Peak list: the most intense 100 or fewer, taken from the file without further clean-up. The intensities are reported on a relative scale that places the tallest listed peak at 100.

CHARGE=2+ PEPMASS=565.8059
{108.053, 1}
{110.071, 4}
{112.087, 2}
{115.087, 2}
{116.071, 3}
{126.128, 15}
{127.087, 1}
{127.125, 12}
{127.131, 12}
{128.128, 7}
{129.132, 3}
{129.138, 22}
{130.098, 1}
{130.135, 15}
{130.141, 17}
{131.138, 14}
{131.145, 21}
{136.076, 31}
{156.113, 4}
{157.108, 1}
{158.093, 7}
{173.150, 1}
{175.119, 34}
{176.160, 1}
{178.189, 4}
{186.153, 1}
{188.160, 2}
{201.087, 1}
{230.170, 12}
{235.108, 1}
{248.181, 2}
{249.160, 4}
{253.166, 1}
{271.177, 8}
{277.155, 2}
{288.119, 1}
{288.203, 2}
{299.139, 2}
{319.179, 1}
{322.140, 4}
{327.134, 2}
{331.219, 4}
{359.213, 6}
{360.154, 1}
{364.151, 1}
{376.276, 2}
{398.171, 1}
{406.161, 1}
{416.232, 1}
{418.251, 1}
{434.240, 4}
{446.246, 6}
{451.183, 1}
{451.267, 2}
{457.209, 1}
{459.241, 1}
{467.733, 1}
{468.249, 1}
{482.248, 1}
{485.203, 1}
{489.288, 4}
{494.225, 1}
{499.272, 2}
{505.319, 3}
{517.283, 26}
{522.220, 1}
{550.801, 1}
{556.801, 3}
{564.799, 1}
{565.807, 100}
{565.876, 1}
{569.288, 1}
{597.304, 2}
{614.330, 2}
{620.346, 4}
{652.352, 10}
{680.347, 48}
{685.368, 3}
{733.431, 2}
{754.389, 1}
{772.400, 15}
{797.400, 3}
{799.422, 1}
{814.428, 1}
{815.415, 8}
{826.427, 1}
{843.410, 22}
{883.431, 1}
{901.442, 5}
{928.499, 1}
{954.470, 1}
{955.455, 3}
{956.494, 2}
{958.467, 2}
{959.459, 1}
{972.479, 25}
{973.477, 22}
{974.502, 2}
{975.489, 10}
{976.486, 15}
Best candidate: [+229.1629]-ESAYYLR
Probability correct: 99%
Modifications: a TMT 6/10/11-plex tag on the N-terminus
Molecular formula: C49[13C]4H80N11[15N]O15
Calculated monoisotopic mass: 1129.5971 Da
Bond coverage: 6 of 6
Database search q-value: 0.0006
From protein: Torsin-1A-interacting protein 1 (TOR1AIP1, Q5JTV8)
Residues whose order the peaks leave open: none
Ions assigned: immonium R-NH3 = 112.09; reporter = 126.13; reporter = 127.13; reporter = 127.13; reporter = 128.13; reporter = 129.13; reporter = 129.14; reporter = 130.14; reporter = 130.14; reporter = 131.14; reporter = 131.15; immonium Y = 136.08; y1-H2O = 157.11; y1-NH3 = 158.09; y1 = 175.12; cleaved tag = 230.17; AY internal = 235.11; YL-CO internal = 249.16; y2-NH3 = 271.18; YL internal = 277.16; y2 = 288.20; YY-CO internal = 299.14; SAY internal = 322.14; YY internal = 327.13; a1 = 331.22; b1 = 359.21; AYY internal = 398.17; a2 = 418.25; y3-NH3 = 434.24; b2 = 446.25; y3 = 451.27; SAYY internal = 485.20; a3 = 489.29; b3-H2O = 499.27; b3 = 517.28; precursor-H2O(2+) = 556.80; precursor(2+) = 565.81; y4-NH3 = 597.30; y4 = 614.33; a4 = 652.35; b4 = 680.35; y5 = 685.37; y6-H2O = 754.39; y6 = 772.40; a5 = 815.42; b5 = 843.41; a6 = 928.50; b6 = 956.49

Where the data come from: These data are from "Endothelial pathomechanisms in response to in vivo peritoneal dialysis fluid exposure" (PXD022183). Sample origin: Homo sapiens. The protease used was trypsin. Peptides were fragmented with HCD and the spectra were recorded on Q Exactive.